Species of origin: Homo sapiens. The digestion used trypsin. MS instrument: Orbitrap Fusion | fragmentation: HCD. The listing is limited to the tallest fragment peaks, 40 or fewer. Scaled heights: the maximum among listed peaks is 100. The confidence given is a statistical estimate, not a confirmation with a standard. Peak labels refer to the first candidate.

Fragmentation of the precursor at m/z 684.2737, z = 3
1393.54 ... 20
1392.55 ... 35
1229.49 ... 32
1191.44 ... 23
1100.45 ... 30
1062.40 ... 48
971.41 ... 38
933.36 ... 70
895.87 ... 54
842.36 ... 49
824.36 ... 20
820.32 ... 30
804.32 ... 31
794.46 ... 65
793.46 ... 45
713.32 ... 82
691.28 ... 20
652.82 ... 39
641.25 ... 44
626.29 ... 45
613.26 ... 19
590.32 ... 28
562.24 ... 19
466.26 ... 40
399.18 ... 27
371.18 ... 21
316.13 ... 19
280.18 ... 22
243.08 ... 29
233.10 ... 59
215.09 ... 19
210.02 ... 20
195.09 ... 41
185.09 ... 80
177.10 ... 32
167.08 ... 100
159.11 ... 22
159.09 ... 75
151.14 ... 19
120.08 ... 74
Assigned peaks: y1 +K(+4.03) at 151.14, y2 +E at 280.18, y3 +W at 466.26, y4 +C(+57.02) at 626.29, y5 +S at 713.32, y6 +E at 842.36, y7 +E at 971.41, y8 +E at 1100.45, y9 +E at 1229.49, y10 +Y at 1392.55, y14(2+) at 895.87, y6-H2O at 824.36, b2-H2O at 243.08, b6-H2O at 641.25, b7-H2O at 804.32, b8-H2O at 933.36, b9-H2O at 1062.40, b10-H2O at 1191.44, a2 at 233.10, internal GH at 195.09, internal WE at 316.13, internal GFGH at 399.18, imm. F at 120.08, imm. W at 159.09
Proposed sequence: EMGFGHYEEEESC(+57.02)WEK(+4.03)
Confidence in the match: very strong
Precursor error: -1.5 ppm; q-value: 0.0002; Species: Homo sapiens; Residues whose order the peaks leave open: E1-M2, G3-H6